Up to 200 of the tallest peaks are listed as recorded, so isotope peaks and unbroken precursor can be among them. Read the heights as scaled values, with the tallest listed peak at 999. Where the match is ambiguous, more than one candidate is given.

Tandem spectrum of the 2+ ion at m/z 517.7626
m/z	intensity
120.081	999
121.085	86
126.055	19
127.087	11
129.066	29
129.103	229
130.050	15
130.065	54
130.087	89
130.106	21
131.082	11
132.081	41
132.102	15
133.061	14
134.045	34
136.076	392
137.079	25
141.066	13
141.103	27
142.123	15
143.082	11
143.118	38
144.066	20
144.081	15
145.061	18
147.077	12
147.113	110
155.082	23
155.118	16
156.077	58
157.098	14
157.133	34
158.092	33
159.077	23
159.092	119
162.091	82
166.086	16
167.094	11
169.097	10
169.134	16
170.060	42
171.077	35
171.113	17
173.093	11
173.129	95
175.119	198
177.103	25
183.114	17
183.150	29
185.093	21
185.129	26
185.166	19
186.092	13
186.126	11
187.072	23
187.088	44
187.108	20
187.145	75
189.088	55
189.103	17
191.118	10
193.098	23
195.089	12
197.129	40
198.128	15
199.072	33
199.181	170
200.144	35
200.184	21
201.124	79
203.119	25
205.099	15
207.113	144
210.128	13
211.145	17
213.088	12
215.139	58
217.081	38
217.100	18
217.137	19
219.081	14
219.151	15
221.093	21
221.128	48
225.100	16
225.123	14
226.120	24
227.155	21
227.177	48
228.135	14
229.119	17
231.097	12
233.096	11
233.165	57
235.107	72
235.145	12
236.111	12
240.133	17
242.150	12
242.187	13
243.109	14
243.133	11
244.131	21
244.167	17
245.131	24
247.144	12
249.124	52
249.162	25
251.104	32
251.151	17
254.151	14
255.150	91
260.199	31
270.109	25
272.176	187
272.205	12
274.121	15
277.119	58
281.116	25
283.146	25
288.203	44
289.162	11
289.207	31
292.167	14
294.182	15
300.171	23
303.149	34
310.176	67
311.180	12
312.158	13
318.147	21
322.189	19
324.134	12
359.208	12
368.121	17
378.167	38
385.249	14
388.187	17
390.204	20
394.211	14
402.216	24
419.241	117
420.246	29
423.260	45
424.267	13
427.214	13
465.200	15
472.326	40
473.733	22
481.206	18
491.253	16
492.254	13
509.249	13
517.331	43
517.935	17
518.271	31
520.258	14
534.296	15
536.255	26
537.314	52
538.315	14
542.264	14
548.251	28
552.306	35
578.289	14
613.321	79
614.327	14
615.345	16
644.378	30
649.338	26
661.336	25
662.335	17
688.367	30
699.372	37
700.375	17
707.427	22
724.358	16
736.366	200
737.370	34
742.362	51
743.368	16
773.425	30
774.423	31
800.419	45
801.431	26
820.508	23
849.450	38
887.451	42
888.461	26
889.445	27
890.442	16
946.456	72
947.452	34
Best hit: FSTFELYK (high)
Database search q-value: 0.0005 | Protein match: Mitochondrial 2-oxodicarboxylate carrier (Slc25a21, Q8BZ09) | Residues: 90-97 | Protein's organism: Mus musculus | Neutral mass: 1033.511 Da | Order taken from the database: none
Identified fragments:
147.113,y1
310.176,y2
423.260,y3
552.306,y4
699.372,y5
800.419,y6
887.451,y7
235.107,b2
129.103,y1-H2O
130.087,y1-NH3
292.167,y2-H2O
534.296,y4-H2O
217.100,b2-H2O
318.147,b3-H2O
207.113,a2
509.249,precursor-NH3^2
378.167,internal TFE
390.204,internal FEL
465.200,internal STFE
491.253,internal TFEL
120.081,imm F
136.076,imm Y
121.085,imm F M+1
137.079,imm Y M+1
236.111,b2 M+1
311.180,y2 M+1
424.267,y3 M+1
700.375,y5 M+1
888.461,y7 M+1
Probable co-eluting peptide: ILTDYGFEGHPFR, 3+, precursor 517.92. Ions: y1 175.119, b2 227.177, y2 322.189, y3 419.241, y5 613.321, y6 742.362, y8 946.456

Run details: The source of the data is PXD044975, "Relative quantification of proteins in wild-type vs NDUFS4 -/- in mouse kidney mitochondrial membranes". The sample was taken from Mus musculus. The study examines how loss of complex I subunit NDUFS4, in a mouse model of Leigh syndrome, affects complex I structure, assembly and function. This dataset gives label-free relative quantification of proteins in kidney mitochondrial membranes from wild-type and ndufs4 knockout littermates, with repeated injections of one sample per genotype. Kidney mitochondrial membranes (20 µg) digested with trypsin in 0.5% deoxycholate for 48 h; deoxycholate removed by ethyl acetate extraction; nano C18 reverse-phase LC, 84 min gradient; Q Exactive Plus, HCD top-10 DDA, label-free. Recorded for this sample: material: kidney mitochondrial membranes; genotype: wild type; health: healthy; time: age 4-5 weeks. The digestion used trypsin. Which fragmentation method? HCD.